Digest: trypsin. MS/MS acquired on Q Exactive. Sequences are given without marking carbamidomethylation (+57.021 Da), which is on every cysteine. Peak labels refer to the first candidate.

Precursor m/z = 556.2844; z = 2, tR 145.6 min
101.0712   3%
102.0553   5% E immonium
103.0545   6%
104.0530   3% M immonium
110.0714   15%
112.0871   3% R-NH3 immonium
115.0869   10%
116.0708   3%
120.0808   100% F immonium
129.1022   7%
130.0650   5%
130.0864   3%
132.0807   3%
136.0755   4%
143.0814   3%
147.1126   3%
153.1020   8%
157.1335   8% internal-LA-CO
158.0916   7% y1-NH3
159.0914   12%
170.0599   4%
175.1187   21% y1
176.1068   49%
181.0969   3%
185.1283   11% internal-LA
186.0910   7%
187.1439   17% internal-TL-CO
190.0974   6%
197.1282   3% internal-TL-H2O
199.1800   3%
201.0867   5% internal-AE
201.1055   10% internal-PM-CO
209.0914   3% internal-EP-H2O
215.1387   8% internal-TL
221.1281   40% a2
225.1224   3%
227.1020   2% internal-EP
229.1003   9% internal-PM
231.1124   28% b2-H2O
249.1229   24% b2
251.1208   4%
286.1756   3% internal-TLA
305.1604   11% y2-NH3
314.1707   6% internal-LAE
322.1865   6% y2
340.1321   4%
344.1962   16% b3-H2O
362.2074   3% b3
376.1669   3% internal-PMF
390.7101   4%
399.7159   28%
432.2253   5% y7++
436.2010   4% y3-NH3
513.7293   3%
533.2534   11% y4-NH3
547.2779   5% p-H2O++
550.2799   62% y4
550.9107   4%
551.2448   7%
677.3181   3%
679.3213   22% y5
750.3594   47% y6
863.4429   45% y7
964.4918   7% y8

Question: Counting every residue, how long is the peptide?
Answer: 9 residues in total.

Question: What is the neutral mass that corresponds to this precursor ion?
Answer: 1110.554 Da; that is (m/z − 1.00728) times 2.

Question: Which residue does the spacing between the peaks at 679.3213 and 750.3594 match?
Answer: The gap is 71.0381, which matches alanine (A), residue mass 71.0371.

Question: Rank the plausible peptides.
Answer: FTLAEPMFR (confidence 99%)